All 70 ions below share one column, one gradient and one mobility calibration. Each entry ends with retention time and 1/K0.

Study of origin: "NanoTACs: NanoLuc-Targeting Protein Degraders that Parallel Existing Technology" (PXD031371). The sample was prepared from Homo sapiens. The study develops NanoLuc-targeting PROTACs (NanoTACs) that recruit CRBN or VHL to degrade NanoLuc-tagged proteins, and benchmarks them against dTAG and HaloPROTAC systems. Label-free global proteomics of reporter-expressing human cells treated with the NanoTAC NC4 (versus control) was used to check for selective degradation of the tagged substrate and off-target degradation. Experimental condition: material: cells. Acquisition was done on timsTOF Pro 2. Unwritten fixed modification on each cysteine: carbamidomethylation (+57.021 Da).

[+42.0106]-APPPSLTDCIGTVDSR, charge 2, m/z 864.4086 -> 1/K0 1.045, RT 69.5 min
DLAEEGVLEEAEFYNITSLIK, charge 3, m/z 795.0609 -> 1/K0 0.982, RT 116.3 min
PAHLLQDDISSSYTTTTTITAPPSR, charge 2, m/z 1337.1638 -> 1/K0 1.320, RT 80.9 min
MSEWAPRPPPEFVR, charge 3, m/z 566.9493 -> 1/K0 0.782, RT 76.1 min
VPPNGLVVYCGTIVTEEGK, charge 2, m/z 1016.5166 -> 1/K0 1.143, RT 86.0 min
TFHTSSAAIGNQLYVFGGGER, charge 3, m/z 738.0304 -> 1/K0 0.893, RT 82.5 min
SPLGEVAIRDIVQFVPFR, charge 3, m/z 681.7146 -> 1/K0 0.896, RT 110.9 min
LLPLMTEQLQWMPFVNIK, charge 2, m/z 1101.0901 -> 1/K0 1.192, RT 115.4 min
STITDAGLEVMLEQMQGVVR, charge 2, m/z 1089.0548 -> 1/K0 1.191, RT 111.2 min
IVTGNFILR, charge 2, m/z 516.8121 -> 1/K0 0.831, RT 72.8 min
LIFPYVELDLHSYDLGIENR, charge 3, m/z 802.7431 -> 1/K0 0.928, RT 108.8 min
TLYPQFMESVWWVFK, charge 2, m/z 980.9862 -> 1/K0 1.130, RT 116.6 min
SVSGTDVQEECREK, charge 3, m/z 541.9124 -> 1/K0 0.766, RT 17.1 min
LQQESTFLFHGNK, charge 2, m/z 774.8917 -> 1/K0 1.017, RT 57.2 min
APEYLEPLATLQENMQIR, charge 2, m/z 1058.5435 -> 1/K0 1.163, RT 105.7 min
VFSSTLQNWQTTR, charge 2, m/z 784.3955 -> 1/K0 1.004, RT 71.0 min
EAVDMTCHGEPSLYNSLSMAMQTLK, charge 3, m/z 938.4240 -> 1/K0 0.972, RT 104.8 min
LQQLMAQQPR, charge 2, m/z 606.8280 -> 1/K0 0.905, RT 46.9 min
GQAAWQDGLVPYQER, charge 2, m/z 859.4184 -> 1/K0 1.035, RT 78.1 min
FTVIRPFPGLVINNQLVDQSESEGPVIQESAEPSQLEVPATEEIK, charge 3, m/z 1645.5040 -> 1/K0 1.301, RT 107.7 min
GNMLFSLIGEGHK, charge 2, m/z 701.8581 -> 1/K0 0.995, RT 88.0 min
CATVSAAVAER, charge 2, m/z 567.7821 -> 1/K0 0.854, RT 40.0 min
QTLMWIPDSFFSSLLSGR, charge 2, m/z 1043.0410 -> 1/K0 1.175, RT 118.6 min
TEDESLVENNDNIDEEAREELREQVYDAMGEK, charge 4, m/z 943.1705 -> 1/K0 0.931, RT 95.7 min
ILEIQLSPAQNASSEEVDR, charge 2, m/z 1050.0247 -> 1/K0 1.121, RT 82.2 min
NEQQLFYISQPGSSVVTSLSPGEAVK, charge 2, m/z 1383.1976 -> 1/K0 1.351, RT 98.4 min
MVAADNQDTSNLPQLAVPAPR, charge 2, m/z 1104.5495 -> 1/K0 1.171, RT 84.0 min
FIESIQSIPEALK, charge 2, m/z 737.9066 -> 1/K0 0.987, RT 91.4 min
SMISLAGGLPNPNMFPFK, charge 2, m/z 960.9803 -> 1/K0 1.104, RT 108.3 min
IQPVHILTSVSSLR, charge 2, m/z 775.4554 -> 1/K0 1.025, RT 81.4 min
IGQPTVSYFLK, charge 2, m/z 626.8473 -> 1/K0 0.919, RT 81.1 min
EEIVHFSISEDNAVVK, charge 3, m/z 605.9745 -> 1/K0 0.816, RT 78.9 min
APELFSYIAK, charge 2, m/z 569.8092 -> 1/K0 0.886, RT 85.6 min
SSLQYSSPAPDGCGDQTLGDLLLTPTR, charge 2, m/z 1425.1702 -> 1/K0 1.348, RT 99.3 min
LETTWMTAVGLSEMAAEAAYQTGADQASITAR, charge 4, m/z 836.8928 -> 1/K0 1.019, RT 114.7 min
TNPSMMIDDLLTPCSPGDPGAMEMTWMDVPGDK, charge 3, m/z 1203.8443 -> 1/K0 1.071, RT 113.7 min
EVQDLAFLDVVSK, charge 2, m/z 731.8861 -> 1/K0 0.967, RT 97.5 min
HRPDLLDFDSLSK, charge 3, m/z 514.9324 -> 1/K0 0.769, RT 73.8 min
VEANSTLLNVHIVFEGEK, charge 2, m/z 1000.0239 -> 1/K0 1.157, RT 90.4 min
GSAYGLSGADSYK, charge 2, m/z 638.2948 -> 1/K0 0.897, RT 50.5 min
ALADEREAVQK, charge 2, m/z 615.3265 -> 1/K0 0.888, RT 34.1 min
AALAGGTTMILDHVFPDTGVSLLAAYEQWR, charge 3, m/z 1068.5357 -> 1/K0 1.148, RT 114.1 min
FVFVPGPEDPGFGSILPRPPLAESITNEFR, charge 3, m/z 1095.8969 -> 1/K0 1.093, RT 111.8 min
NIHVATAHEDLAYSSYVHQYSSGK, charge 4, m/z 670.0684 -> 1/K0 0.925, RT 64.3 min
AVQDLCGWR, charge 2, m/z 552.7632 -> 1/K0 0.843, RT 59.1 min
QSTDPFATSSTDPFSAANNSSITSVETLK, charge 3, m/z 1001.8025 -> 1/K0 1.051, RT 97.6 min
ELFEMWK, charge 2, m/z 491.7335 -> 1/K0 0.781, RT 87.7 min
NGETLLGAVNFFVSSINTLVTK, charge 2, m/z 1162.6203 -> 1/K0 1.266, RT 118.8 min
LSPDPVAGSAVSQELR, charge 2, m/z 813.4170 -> 1/K0 1.033, RT 72.0 min
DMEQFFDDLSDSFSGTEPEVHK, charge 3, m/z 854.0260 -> 1/K0 1.001, RT 109.3 min
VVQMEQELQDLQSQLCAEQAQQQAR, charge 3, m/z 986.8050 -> 1/K0 1.014, RT 101.0 min
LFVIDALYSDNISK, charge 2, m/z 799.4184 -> 1/K0 1.015, RT 100.8 min
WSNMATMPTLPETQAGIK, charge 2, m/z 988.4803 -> 1/K0 1.127, RT 89.4 min
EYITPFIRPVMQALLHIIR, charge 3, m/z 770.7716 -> 1/K0 0.973, RT 116.9 min
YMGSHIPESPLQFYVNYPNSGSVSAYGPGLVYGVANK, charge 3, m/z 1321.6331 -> 1/K0 1.180, RT 105.7 min
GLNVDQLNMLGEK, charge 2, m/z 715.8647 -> 1/K0 0.958, RT 84.5 min
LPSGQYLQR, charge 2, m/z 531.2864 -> 1/K0 0.838, RT 47.9 min
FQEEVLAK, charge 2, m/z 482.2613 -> 1/K0 0.825, RT 47.4 min
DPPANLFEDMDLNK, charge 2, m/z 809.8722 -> 1/K0 1.033, RT 95.5 min
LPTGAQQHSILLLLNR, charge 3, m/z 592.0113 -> 1/K0 0.811, RT 87.2 min
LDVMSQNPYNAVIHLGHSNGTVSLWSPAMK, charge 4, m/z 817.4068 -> 1/K0 0.988, RT 100.8 min
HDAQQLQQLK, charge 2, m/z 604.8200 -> 1/K0 0.890, RT 34.4 min
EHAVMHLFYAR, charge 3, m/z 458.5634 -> 1/K0 0.783, RT 57.6 min
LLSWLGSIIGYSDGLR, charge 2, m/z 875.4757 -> 1/K0 1.080, RT 112.5 min
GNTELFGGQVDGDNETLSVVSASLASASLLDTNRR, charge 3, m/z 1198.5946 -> 1/K0 1.301, RT 108.6 min
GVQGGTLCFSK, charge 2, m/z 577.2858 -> 1/K0 0.868, RT 61.3 min
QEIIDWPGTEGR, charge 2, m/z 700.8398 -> 1/K0 0.927, RT 77.8 min
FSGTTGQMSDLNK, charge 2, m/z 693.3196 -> 1/K0 0.937, RT 48.4 min
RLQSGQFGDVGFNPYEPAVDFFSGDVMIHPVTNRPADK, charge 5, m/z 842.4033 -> 1/K0 0.986, RT 104.7 min
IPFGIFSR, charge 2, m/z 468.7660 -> 1/K0 0.798, RT 86.9 min